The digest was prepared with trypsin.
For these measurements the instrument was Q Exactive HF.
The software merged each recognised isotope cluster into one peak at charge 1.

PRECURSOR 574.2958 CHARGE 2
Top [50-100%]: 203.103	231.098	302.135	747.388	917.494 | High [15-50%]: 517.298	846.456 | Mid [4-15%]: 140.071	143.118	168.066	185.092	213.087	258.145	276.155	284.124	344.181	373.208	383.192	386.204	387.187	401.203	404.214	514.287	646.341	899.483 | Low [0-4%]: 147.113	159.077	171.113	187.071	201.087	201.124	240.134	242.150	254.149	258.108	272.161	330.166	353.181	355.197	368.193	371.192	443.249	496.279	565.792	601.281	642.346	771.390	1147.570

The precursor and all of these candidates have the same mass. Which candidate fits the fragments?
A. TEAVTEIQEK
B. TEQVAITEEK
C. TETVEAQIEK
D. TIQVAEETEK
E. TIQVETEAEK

A; TEAVTEIQEK.

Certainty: 99%
Peak assignments:
143.118	internal AV-CO
147.113	y1
171.113	internal AV
201.087	internal EA
201.124	internal VT
203.103	a2
213.087	b2-H2O
231.098	b2
242.150	internal IQ
254.149	internal AVT-H2O
258.108	internal QE
258.145	y2-H2O
272.161	internal AVT
276.155	y2
284.124	b3-H2O
302.135	b3
330.166	internal VTE
344.181	internal TEI
353.181	internal EIQ-H2O
371.192	internal EIQ
373.208	a4
383.192	b4-H2O
386.204	y3-H2O
387.187	y3-NH3
401.203	b4
404.214	y3
443.249	internal VTEI
517.298	y4
646.341	y5
747.388	y6
846.456	y7
899.483	y8-H2O
917.494	y8